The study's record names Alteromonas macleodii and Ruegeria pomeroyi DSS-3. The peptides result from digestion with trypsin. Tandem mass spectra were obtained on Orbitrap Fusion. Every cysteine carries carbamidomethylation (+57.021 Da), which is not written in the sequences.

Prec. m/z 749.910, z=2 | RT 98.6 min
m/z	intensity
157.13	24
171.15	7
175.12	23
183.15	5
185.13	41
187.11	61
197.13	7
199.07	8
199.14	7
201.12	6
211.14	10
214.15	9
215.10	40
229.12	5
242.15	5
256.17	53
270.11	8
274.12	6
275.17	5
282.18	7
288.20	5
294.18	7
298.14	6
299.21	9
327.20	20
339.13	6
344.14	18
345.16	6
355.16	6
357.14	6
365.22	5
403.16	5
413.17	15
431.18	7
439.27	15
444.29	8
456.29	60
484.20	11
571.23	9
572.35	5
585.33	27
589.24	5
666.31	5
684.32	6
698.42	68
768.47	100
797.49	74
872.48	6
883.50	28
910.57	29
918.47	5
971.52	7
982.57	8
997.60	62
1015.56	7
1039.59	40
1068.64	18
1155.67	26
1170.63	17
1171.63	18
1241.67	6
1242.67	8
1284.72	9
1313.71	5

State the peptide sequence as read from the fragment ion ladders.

The precursor at m/z 749.910, charge 2+, has a neutral mass of 1497.805 Da.

From the C-terminus, the y series, with water plus one proton (19.018) as its origin:
y1 175.12: +156.10 = R
y? 456.29: +281.17 = a stretch that the mass alone does not identify
y? 585.33: +129.04 = E
y? 698.42: +113.09 = L/I
y? 797.49: +99.07 = V
y? 910.57: +113.08 = L/I
y? 997.60: +87.03 = S
y? 1068.64: +71.04 = A
y? 1155.67: +87.03 = S
y? 1284.72: +129.05 = E
MH+ - last y ion: 214.09 = a gap consistent with D + V

Stepping through the b ions from the N-terminus, beginning from a proton (1.007):
b2 215.10: +214.09 = a gap consistent with D + V
b3 344.14: +129.04 = E
b4 431.18: +87.04 = S
b6 589.24: +158.06 = a gap consistent with A + S, or G + T

These singly charged ions give only part of the sequence: {214.09}ESASLVLE{281.17}R. L stands for leucine or isoleucine, which have the same mass.

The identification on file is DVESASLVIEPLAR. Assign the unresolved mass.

214.09 = DV (calculated 214.095)
281.17 = PLA (calculated 281.174)
Whole peptide: calculated 1497.804 Da, measured 1497.805.

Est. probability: 99%
Assignments: 175.12 [y1] | 183.15 [internal PL-CO] | 187.11 [a2] | 201.12 [internal SL] | 211.14 [internal PL] | 215.10 [b2] | 229.12 [internal VE] | 282.18 [internal PLA] | 344.14 [b3] | 413.17 [b4-H2O] | 431.18 [b4] | 439.27 [y4-NH3] | 456.29 [y4] | 484.20 [b5-H2O] | 571.23 [b6-H2O] | 585.33 [y5] | 589.24 [b6] | 684.32 [b7-H2O] | 698.42 [y6] | 797.49 [y7] | 910.57 [y8] | 997.60 [y9] | 1068.64 [y10] | 1155.67 [y11] | 1284.72 [y12]
Probable co-eluting peptide: ALAAMGVDPVQGVLR (2+, m/z 748.92): 185.13 [b2] | 256.17 [b3] | 288.20 [y2] | 327.20 [b4] | 444.29 [y4] | 572.35 [y5] | 768.47 [y7] | 883.50 [y8] | 982.57 [y9] | 1039.59 [y10] | 1170.63 [y11] | 1241.67 [y12]